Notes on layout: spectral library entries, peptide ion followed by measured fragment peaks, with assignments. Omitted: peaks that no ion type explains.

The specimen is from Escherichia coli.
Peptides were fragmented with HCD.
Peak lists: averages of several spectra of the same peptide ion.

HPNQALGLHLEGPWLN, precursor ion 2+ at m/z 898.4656
[159.09] 11 = imm W
[235.12] 100 = b2
[331.15] 48 = b3-H2O
[341.16] 25 = int(GPW)
[454.24] 14 = int(GPWL)
[475.75] 23 = b9-H2O++
[484.76] 20 = b9++
[529.28] 13 = y4
[541.30] 9 = b10++
[596.81] 17 = b11-H2O++
[605.82] 13 = b11++
[625.32] 22 = b12-H2O++
[634.33] 12 = b12++
[673.85] 12 = b13-H2O++
[766.89] 12 = b14-H2O++
[767.38] 20 = b14-NH3++
[775.90] 15 = b14++
[813.44] 12 = b8-H2O
[831.44] 25 = b8
[889.46] 9 = p-H2O++
[950.49] 11 = b9-H2O
[1192.62] 11 = b11-H2O
[1193.60] 12 = b11-NH3
[1210.63] 14 = b11
[1249.63] 10 = b12-H2O
Reliability: 99%

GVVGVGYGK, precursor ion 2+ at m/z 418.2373
[101.11] 2 = imm K
[129.10] 100 = a2
[130.09] 12 = y1-NH3
[136.08] 26 = imm Y
[147.11] 18 = y1
[157.10] 29 = b2
[186.12] 7 = y2-H2O
[187.11] 4 = y2-NH3
[204.13] 30 = y2
[214.12] 7 = int(GVG)
[278.11] 2 = int(GYG)
[285.19] 3 = a4
[313.19] 4 = b4
[349.19] 8 = y3-H2O
[367.20] 13 = y3
[406.21] 4 = y4-H2O
[424.22] 27 = y4
[523.29] 9 = y5
[580.31] 36 = y6
[679.38] 16 = y7
Reliability: 99%

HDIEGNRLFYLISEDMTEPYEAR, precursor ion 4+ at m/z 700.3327
[201.12] 3 = int(IS)
[203.10] 3 = int(TE-CO)
[217.08] 5 = int(SE)
[231.10] 4 = int(TE)
[246.15] 15 = y2
[253.09] 15 = b2
[318.16] 21 = y5++
[332.11] 11 = int(SED)
[366.18] 4 = b3
[375.20] 6 = y3
[495.22] 3 = b4
[538.26] 11 = y4
[541.77] 11 = b9++
[618.29] 4 = y5-NH3
[623.30] 34 = b10++
[635.31] 100 = y5
[679.85] 59 = b11++
[736.39] 22 = b12++
[746.34] 4 = y6-H2O
[764.36] 22 = y6
[770.90] 8 = b13-H2O++
[779.91] 8 = b13++
[835.42] 6 = b14-H2O++
[844.43] 4 = b14++
[865.40] 27 = y7
[893.43] 4 = b15-NH3++
[901.94] 35 = b15++
[996.45] 6 = y8
[1008.98] 4 = b17-H2O++
[1082.53] 5 = b9
[1111.47] 6 = y9
[1245.60] 6 = b10
[1358.69] 7 = b11
[1471.77] 3 = b12
Reliability: 99%

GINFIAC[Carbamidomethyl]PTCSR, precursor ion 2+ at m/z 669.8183
[112.09] 5 = imm R-NH3
[120.08] 40 = imm F
[133.04] 9 = imm C(cam)
[143.12] 71 = a2
[158.09] 4 = y1-NH3
[171.11] 43 = b2
[175.12] 22 = y1
[181.10] 5 = int(PT-H2O)
[185.13] 14 = int(IA)
[199.11] 5 = int(PT)
[232.08] 10 = int(AC[Carbamidomethyl])
[234.12] 39 = int(NF-CO)
[258.09] 4 = int(C[Carbamidomethyl]P)
[262.12] 17 = int(NF)
[262.15] 4 = y2
[284.11] 5 = int(PTC-H2O)
[285.16] 43 = b3
[302.12] 4 = int(PTC)
[404.23] 5 = a4
[432.23] 12 = b4
[466.21] 4 = y4
[546.23] 20 = y5-NH3
[563.26] 35 = y5
[706.27] 3 = y6-NH3
[723.29] 36 = y6
[794.33] 100 = y7
[907.41] 46 = y8
[1054.48] 8 = y9
[1168.52] 10 = y10
Reliability: 99%